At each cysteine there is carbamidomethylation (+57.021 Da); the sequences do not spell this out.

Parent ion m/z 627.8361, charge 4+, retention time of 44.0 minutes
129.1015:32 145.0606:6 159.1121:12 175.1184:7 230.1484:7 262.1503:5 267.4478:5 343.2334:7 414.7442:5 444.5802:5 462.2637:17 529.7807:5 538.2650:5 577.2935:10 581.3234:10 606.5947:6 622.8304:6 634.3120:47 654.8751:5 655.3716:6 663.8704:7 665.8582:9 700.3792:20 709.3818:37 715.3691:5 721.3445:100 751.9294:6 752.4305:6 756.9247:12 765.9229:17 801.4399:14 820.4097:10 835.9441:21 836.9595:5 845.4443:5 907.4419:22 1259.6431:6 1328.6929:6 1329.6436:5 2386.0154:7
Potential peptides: {"LTKPPVNVHALCSLASVSGDSLSR": "99%"}
Theoretical neutral mass: 2507.3166 Da
Precursor mass error: -0.5 ppm
Explained intensity: 70%
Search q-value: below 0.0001
From protein: TOG domain-containing protein (gcn-1, B3CJ34)
Observed mass: 2507.315 Da
Stretches of unproven order: L1-K3, P4-C12, S21-L22
Explained peaks:
  145.0606 SG internal
  175.1184 y1
  230.1484 TK internal
  262.1503 y2
  343.2334 b3
  462.2637 y4
  577.2935 y5
  634.3120 y6
  665.8582 b12++
  700.3792 b13-H2O++
  709.3818 b13++
  721.3445 y7
  756.9247 b14-H2O++
  765.9229 b14++
  801.4399 b15++
  820.4097 y8
  835.9441 b16-H2O++
  907.4419 y9

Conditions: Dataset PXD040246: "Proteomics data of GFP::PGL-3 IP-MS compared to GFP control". The sample derives from Caenorhabditis elegans. Conditions of this sample: material: embryos; treatment: heat stress (26 °C); extract: GFP-Trap immunoprecipitation. Proteolysis was carried out with trypsin. Instrument and fragmentation method: Orbitrap Exploris 480, HCD.